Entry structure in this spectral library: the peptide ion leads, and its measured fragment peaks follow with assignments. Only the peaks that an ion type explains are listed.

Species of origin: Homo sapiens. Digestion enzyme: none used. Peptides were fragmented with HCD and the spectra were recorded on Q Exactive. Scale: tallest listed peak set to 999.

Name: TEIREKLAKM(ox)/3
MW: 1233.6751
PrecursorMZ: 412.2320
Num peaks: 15
86.097 972 immonium L/I
102.056 130 immonium E
166.053 320 y1
203.103 766 a2
231.098 388 b2
294.146 111 y2
365.185 240 y3
406.230 286 precursor-H2O^3
446.255 198 y7^2
470.801 351 y8-CH4SO^2
502.800 999 y8^2
527.328 234 int IREK
535.323 313 b9^2
558.315 123 y9-H2O^2
567.321 461 y9^2
Reliability: 98%

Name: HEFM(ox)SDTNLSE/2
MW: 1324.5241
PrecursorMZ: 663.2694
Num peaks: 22
102.055 96 immonium E
110.072 148 immonium H
130.050 90 y1-H2O
148.060 455 y1
201.123 78 int LS
216.098 64 int TN
217.082 265 y2-H2O
235.093 999 y2
267.108 152 b2
423.657 85 b7-H2O^2
432.664 126 b7^2
480.681 117 b8-H2O^2
546.228 419 b9^2
561.213 153 b4
581.233 67 b10-NH3^2
763.274 155 b6
864.319 147 b7
914.362 64 b8-CH4SO
960.356 82 b8-H2O
978.362 850 b8
1027.450 133 b9-CH4SO
1091.449 380 b9
Reliability: 99%

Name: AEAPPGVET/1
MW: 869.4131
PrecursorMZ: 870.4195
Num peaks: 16
70.066 39 immonium P
169.097 21 int AP
252.134 21 int PPG
272.124 24 b3
351.203 58 int PPGV
369.176 24 b4
383.191 27 int PGVE
480.246 57 int PPGVE
502.251 83 y5
581.294 22 y6-H2O
594.328 40 a7
599.303 999 y6
622.318 175 b7
670.339 105 y7
751.363 52 b8
852.412 22 precursor-H2O
Reliability: 99%